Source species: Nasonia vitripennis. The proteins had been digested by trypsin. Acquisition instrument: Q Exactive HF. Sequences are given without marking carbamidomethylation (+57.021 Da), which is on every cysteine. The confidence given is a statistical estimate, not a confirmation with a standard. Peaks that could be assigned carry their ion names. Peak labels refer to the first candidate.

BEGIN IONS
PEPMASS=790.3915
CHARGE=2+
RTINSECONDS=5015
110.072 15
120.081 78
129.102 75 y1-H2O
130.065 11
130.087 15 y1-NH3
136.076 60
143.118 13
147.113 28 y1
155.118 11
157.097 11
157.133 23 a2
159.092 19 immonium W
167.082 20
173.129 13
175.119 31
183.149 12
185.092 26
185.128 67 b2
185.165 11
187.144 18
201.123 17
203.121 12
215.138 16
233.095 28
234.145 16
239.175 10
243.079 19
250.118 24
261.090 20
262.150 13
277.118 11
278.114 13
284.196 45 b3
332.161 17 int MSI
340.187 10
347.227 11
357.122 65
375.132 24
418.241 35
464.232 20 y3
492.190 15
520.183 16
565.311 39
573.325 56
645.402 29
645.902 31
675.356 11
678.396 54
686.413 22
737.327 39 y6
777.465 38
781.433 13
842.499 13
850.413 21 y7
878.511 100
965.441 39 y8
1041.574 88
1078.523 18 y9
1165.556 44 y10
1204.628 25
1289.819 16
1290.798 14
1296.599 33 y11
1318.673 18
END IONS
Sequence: LAVMSIDIGSEWMK
Match probability: 99%
Modifications: none
Calculated mass: 1578.7786 Da
Precursor mass error: -6.4 ppm
Order not shown by the fragments: L1-A2, G9-E11, W12-M13
Probably mixed in: EMNYYTVLFGVSR (2+, m/z 789.88): y1 175.119, b2 261.090, y2 262.150, b3 375.132, y4 418.241, y5 565.311, y6 678.396, y7 777.465, y8 878.511, y9 1041.574, y10 1204.628, y11 1318.673